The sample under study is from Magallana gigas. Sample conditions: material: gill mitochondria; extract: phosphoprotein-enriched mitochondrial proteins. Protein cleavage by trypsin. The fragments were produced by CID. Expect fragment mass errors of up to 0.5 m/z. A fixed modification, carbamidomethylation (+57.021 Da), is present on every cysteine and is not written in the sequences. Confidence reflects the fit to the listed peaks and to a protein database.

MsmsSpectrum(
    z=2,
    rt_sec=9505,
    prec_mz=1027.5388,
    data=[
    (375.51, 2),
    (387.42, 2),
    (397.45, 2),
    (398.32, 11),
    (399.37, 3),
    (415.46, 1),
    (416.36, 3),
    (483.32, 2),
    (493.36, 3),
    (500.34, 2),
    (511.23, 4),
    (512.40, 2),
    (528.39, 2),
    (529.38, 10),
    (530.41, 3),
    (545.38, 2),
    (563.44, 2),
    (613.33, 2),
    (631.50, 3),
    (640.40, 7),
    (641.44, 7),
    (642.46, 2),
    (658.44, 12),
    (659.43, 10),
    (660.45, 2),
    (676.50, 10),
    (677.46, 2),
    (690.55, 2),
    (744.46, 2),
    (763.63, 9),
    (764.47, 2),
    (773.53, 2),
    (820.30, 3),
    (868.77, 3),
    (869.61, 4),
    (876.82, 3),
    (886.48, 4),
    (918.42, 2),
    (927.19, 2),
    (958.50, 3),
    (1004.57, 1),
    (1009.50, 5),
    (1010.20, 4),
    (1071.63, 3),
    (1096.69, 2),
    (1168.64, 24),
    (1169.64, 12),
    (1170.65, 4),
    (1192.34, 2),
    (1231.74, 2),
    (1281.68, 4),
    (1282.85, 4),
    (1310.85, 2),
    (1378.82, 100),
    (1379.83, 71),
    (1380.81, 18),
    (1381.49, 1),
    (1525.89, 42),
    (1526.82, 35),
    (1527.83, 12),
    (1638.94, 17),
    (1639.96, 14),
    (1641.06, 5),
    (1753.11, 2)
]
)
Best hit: NSTIIFPLPIDVMATFM(ox)K
Estimated probability: 65%
Alternatives: NSTIIFPLPIDVM(ox)ATFMK - 30%
The doubt is over which residue is modified.
Explained peaks for the first candidate: 613.33 = y5; 744.46 = y6 +M; 958.50 = y8 +DV; 1071.63 = y9 +I; 1168.64 = y10 +P; 1281.68 = y11 +L; 641.44 = y11^2+; 1378.82 = y12 +P; 1525.89 = y13 +F; 763.63 = y13^2+; 1638.94 = y14 +I; 820.30 = y14^2+; 876.82 = y15^2+ +I; 927.19 = y16^2+ +T; 416.36 = b4; 529.38 = b5 +I; 676.50 = b6 +F; 773.53 = b7 +P; 886.48 = b8 +L; 1096.69 = b10 +PI; 1310.85 = b12 +DV; 398.32 = b4-H2O; 511.23 = b5-H2O; 658.44 = b6-H2O; 869.61 = b8-NH3; 530.41 = b5 isotope; 677.46 = b6 isotope; 1169.64 = y10 isotope; 1379.83 = y12 isotope; 1526.82 = y13 isotope; 1639.96 = y14 isotope